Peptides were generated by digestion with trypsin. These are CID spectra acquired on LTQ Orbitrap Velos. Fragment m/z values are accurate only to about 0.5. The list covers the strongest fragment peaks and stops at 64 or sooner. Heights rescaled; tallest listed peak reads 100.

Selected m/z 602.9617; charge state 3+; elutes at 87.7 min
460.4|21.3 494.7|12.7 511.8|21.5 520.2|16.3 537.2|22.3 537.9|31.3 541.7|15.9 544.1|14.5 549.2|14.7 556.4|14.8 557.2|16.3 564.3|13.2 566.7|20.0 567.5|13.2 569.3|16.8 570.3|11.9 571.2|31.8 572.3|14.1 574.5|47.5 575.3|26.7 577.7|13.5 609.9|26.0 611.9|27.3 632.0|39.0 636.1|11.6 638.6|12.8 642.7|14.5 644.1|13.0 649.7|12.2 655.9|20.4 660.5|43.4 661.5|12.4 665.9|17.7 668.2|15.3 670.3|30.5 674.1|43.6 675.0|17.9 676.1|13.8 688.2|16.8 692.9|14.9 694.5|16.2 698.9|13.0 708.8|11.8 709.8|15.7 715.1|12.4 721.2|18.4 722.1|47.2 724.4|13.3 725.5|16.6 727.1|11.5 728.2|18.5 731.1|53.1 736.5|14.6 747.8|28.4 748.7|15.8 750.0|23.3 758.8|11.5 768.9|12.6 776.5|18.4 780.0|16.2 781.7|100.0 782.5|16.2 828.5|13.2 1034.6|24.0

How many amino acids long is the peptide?
Length: 16 residues.

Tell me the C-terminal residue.
That is arginine (R).

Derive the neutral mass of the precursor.
Evaluating 3 × (m/z − 1.00728) gives 1805.863 Da.

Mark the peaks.
460.4 → y4
660.5 → y6 +AE
556.4 → b5
776.5 → b7 +GY
1034.6 → b9 +EE
574.5 → b10++ +L
609.9 → b11++ +A
674.1 → b12++ +E
731.1 → b13++ +L
781.7 → b14++ +T
722.1 → b13-H2O++
661.5 → y6 isotope

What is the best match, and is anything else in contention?
HSIM(+15.99)AGYEELAELTAR 0.98